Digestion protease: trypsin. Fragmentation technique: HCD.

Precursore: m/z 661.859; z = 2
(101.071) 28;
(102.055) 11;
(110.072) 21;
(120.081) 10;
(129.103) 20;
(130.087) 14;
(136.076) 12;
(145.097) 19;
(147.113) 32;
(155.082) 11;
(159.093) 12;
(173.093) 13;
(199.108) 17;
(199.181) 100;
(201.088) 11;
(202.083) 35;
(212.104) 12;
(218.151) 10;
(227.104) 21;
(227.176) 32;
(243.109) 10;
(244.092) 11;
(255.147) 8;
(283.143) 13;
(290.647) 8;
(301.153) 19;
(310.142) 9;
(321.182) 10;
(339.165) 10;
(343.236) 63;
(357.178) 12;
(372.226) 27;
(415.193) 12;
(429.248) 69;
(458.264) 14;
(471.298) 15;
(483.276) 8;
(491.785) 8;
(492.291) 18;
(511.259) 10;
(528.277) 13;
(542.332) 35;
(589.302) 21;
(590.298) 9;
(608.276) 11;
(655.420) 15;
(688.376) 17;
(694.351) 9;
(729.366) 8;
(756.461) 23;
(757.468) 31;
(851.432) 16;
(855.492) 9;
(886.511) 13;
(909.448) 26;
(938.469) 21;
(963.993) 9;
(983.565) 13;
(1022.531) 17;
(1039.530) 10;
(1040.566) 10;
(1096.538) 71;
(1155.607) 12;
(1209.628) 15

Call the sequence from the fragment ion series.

The neutral mass calculated from the precursor m/z 661.859 and charge 2+ is 1321.703 Da.

Series: y; read from: C-terminus; start: water plus a proton (19.018):
y1 147.113: +128.095 = K
y3 343.236: +196.123 = a gap, perhaps P + V
y4 458.264: +115.028 = D
y5 589.302: +131.038 = M
y6 688.376: +99.074 = V
y7 851.432: +163.056 = Y
y8 938.469: +87.037 = S
y9 1039.530: +101.061 = T
y10 1096.538: +57.008 = G
y11 1209.628: +113.090 = L/I
Beyond the last y ion, up to the whole peptide (MH+): 113.08 = L/I

Together the steps give LLGTSYVMD[196.123]K, with each open stretch written as its mass. Read L as L or I.

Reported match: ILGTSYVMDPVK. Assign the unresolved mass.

196.123: PV, 196.121 by calculation
Its calculated mass is 1321.695 Da, and the precursor gives 1321.703.

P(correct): 99%
Ions assigned: y1-H2O = 129.103 | y1-NH3 = 130.087 | immonium Y = 136.076 | y1 = 147.113 | a2 = 199.181 | b2 = 227.176 | y3 = 343.236 | y4 = 458.264 | y9-H2O++ = 511.259 | y5 = 589.302 | y6 = 688.376 | y7 = 851.432 | y8 = 938.469 | y9 = 1039.530 | y10 = 1096.538 | y11 = 1209.628